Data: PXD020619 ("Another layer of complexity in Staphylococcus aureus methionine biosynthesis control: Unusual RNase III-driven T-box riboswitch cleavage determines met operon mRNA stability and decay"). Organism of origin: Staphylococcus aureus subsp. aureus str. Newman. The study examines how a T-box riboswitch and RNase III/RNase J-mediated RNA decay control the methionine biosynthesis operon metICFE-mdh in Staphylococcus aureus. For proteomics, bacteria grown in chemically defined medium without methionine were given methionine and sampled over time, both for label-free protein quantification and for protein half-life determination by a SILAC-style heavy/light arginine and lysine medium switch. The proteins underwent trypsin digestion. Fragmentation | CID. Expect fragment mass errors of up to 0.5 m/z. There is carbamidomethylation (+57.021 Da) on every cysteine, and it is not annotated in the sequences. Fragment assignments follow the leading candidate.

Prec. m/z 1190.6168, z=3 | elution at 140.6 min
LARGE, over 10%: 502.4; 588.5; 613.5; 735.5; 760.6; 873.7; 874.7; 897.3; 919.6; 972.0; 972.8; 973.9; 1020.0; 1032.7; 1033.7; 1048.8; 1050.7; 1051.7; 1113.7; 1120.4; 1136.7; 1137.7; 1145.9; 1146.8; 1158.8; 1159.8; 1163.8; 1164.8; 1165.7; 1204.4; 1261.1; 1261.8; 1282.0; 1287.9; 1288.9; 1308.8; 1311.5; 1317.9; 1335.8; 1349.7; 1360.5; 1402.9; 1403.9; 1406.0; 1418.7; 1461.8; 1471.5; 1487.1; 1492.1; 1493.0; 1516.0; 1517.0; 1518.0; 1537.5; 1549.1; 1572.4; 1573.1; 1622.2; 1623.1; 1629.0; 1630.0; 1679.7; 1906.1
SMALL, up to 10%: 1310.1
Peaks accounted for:
502.4,y(4)
588.5,b(5)
613.5,y(5)-H2O
735.5,b(6)
760.6,y(6)
873.7,y(7)
919.6,b(8)-H2O
972.0,b(17)++
972.8,y(8)
973.9,y(8) 13C
1032.7,b(9)-H2O or y(26)+++
1050.7,b(9)
1051.7,b(9) 13C
1146.8,y(19)-H2O++ or b(10)-NH3
1158.8,y(9)
1163.8,b(10)
1164.8,b(10) 13C
1204.4,y(20)++
1261.1,y(21)++
1287.9,y(10)
1288.9,y(10) 13C
1402.9,y(11)
1403.9,y(11) 13C
1406.0,b(24)++
1418.7,y(24)++
1492.1,y(25)++
1516.0,y(12)
1517.0,y(12) 13C
1629.0,y(13)
1630.0,y(13) 13C
1906.1,y(15)
Peptide call: SYSHIFTTLLPSSETNYLLDEWVLEEPHLK[Label:13C(6)15N(2)]
Probability correct: 90%
Monoisotopic mass: 3568.7857 Da; Share of listed intensity explained: 56%; Bonds covered: 14 of 29; From protein: ribonucleoside-diphosphate reductase (nrdF, A0A0H3K6R4)